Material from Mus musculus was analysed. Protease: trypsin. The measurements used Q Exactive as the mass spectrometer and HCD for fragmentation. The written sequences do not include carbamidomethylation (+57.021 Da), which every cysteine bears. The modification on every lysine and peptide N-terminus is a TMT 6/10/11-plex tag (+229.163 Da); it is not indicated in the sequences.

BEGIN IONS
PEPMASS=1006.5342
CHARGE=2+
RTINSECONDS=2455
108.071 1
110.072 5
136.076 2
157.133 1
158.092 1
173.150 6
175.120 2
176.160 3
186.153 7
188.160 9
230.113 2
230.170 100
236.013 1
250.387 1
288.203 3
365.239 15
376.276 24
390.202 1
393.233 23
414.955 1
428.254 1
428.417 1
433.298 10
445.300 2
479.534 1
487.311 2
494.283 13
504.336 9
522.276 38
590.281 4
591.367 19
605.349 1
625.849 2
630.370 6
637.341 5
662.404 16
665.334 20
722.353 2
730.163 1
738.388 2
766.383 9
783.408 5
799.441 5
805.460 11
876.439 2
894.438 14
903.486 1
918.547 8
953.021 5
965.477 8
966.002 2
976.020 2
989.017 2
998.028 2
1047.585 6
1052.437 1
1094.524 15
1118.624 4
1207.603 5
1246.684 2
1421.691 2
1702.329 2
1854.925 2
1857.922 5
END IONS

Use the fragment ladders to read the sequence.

The precursor ion (m/z 1006.5342, charge 2+) has a neutral mass of 2011.054 Da.

The y series is read from the C-terminus and starts from water plus a proton (19.018):
y1 376.276: +357.258 = K(+229.16)
y2 504.336: +128.060 = Q
y3 591.367: +87.031 = S
y4 662.404: +71.037 = A
y5 805.460: +143.056 = E(+14.02)
y6 918.547: +113.087 = L/I
y7 1047.585: +129.038 = E
y8 1118.624: +71.039 = A
y9 1246.684: +128.060 = Q
From: last y ion; to: whole peptide (MH+); difference: 765.38 = a gap (residues unknown)

b ladder from the N-terminus, baseline proton = 1.007:
b1 393.233: +392.226 = Y with the terminal +229.16
b2 522.276: +129.043 = E
b3 665.334: +143.058 = E(+14.02)
b4 766.383: +101.049 = T
b5 894.438: +128.055 = Q
b6 965.477: +71.039 = A
b7 1094.524: +129.047 = E
b8 1207.603: +113.079 = L/I
b10 1421.691: +214.088 = possibly D + V (order not shown)
Delta (MH+ - H2O - last b): 572.36 = a gap (residues unknown)

The matched sequence, YEE(me)TQAELE(me)ASQK, has a theoretical mass of 2011.052 Da. The mass differences alone cannot distinguish L from I.

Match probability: 90%
Marked peaks: 136.076 is imm. Y, 230.113 is int TQ, 230.170 is tag ion, 365.239 is a1+, 376.276 is y1+, 393.233 is b1+, 487.311 is y2-NH3+, 494.283 is a2+, 504.336 is y2+, 522.276 is b2+, 591.367 is y3+, 637.341 is a3+, 662.404 is y4+, 665.334 is b3+, 738.388 is a4+, 766.383 is b4+, 805.460 is y5+, 876.439 is b5-H2O+, 894.438 is b5+, 918.547 is y6+, 965.477 is b6+, 998.028 is p-NH3++, 1047.585 is y7+, 1094.524 is b7+, 1118.624 is y8+, 1207.603 is b8+, 1246.684 is y9+, 1421.691 is b10+